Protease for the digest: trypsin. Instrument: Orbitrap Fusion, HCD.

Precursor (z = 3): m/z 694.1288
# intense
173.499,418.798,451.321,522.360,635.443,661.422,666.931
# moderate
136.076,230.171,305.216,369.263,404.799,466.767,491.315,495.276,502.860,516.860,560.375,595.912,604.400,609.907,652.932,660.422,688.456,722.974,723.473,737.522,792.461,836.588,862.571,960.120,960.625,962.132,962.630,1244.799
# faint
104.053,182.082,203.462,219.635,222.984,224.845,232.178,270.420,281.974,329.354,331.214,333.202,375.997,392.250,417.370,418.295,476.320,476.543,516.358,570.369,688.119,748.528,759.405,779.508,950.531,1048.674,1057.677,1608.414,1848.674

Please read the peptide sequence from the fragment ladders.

Precursor m/z 694.1288, charge 3+, neutral mass 2079.365 Da.

The y-ion series, read from the C-terminus, with a start of 19.018 (water plus a proton):
y1 451.321: +432.303 = K(+304.21)
y2 522.360: +71.039 = A
y3 635.443: +113.083 = L/I
y4 748.528: +113.085 = L/I
y5 862.571: +114.043 = N
y7 1048.674: +186.103 = a mass that would fit S + V
y9 1244.799: +196.125 = a mass that would fit P + V
MH+ exceeds the last y ion by 835.57, corresponding to a mass that would fit K(+304.21) + V, after taking off the terminal +304.21

The b ladder begins at 1.007 (a proton) and is read from the N-terminus:
b1 737.522: +736.515 = K(+304.21) with the terminal +304.21
b2 836.588: +99.066 = V

That gives (tmtpro)-K(tmtpro)V{196.125}{186.103}NLLAK(tmtpro); these steps do not settle the rest. L = Leu or Ile.

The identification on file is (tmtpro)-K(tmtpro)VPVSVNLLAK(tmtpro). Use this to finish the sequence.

196.125 Da is PV, whose residues add up to 196.121.
186.103 Da is SV, whose residues add up to 186.100.
Peptide mass: 2079.360 Da (calculated).

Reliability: very strong, 99%
Assignments:
451.321: y1 +K(tmtpro)
522.360: y2 +A
635.443: y3 +L
748.528: y4 +L
862.571: y5 +N
1048.674: y7 +SV
1244.799: y9 +PV
737.522: b1 +(tmtpro)-K(tmtpro)
369.263: b1²⁺
836.588: b2 +V
418.798: b2²⁺
516.860: b4²⁺ +PV
560.375: b5²⁺ +S
609.907: b6²⁺ +V
666.931: b7²⁺ +N
723.473: b8²⁺ +L
688.456: precursor-NH3³⁺
305.216: cleaved tag